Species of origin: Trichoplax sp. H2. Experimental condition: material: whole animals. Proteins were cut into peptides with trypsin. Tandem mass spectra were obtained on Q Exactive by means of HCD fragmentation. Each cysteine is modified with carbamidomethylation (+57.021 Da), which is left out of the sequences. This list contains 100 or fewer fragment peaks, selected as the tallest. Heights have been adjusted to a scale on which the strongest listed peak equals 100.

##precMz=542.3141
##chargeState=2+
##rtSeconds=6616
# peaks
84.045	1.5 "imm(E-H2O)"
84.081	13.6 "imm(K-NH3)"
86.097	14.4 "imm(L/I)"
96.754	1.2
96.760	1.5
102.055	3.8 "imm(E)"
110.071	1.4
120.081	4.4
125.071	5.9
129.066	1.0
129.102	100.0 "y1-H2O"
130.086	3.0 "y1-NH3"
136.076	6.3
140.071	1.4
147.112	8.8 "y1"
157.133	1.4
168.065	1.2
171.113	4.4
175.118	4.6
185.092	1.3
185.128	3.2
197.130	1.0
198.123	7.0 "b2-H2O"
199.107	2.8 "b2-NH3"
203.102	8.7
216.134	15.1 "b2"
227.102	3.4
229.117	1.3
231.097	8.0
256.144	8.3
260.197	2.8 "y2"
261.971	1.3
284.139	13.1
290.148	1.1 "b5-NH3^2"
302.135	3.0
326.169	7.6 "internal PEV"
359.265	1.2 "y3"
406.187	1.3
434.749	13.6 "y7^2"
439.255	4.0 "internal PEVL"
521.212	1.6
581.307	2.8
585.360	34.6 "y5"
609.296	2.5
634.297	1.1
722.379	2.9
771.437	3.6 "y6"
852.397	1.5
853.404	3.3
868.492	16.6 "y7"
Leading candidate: SKPWPEVLK
Est. probability: 99%
Elemental formula: C52H82N12O13
Calculated monoisotopic mass: 1082.6124 Da
Precursor error: +1.1 ppm
Intensity explained: 71%
Observed mass: 1082.614 Da